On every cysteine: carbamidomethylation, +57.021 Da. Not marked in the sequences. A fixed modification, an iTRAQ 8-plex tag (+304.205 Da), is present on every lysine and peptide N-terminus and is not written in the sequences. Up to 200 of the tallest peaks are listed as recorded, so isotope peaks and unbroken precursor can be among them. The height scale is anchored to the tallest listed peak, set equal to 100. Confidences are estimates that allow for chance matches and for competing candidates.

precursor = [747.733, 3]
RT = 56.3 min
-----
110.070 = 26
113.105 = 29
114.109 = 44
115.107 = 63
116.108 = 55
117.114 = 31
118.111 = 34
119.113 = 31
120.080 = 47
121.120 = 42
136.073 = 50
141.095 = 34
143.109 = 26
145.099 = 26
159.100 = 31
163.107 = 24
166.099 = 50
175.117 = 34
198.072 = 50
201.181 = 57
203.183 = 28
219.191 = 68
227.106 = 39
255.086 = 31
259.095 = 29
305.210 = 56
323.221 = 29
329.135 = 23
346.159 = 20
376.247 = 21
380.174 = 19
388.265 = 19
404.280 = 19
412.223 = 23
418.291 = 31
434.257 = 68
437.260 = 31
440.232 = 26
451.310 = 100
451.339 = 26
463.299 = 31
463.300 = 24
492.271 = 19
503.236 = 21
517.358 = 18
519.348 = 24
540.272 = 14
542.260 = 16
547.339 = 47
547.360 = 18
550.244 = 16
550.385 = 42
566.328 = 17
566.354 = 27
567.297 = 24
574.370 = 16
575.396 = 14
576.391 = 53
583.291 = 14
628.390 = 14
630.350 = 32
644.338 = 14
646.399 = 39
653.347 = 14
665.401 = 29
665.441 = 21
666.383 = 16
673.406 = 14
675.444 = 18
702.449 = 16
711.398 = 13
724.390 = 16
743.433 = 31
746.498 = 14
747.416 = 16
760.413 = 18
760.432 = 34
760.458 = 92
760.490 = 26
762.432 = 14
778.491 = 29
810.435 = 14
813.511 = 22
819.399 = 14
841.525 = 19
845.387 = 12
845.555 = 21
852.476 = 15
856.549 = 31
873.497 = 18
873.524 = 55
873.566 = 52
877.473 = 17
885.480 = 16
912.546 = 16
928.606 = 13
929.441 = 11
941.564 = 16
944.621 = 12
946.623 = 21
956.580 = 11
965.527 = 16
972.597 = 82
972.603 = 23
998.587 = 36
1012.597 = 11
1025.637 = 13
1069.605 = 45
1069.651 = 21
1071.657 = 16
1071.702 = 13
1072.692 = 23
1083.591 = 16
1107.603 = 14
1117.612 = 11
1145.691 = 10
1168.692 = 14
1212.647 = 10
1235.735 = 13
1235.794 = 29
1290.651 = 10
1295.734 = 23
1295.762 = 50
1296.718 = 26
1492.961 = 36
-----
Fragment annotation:
110.070	immonium H
113.105	reporter
114.109	reporter
115.107	reporter
116.108	reporter
117.114	reporter
118.111	reporter
119.113	reporter
121.120	reporter
136.073	immonium Y
305.210	cleaved tag
434.257	b1
437.260	y5^2+
451.310	y1
542.260	b5^2+
550.385	y2
665.401	y3
873.497	y5
972.597	y6
1295.734	y8
Candidate peptides: {"EYWYHWVHADVK": "95%"}
Modified residues: only the fixed ones; Molecular formula: C94[13C]14H149N25[15N]2O25; Calculated mass: 2240.1628 Da; Share of listed intensity explained: 25%; Bond coverage: 8 of 11; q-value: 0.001; Organism: Arachis hypogaea; Stretches of unproven order: Y2-Y4, H8-A9
Looks chimeric with: ELVNLVVVAGYIDVK, 3+, precursor 747.12. Ions: b2 547.339, y4 778.491, y5 941.564, b6 972.603, y6 998.587, y8 1168.692

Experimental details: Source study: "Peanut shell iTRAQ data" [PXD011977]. The biological material was derived from Arachis hypogaea. Sample conditions: run type: fraction series; material: shell; extract: high-pH reversed-phase peptide fraction; itraq channels: mixed treatment conditions. Cleavage enzyme: trypsin. Instrument for these spectra: TripleTOF 5600.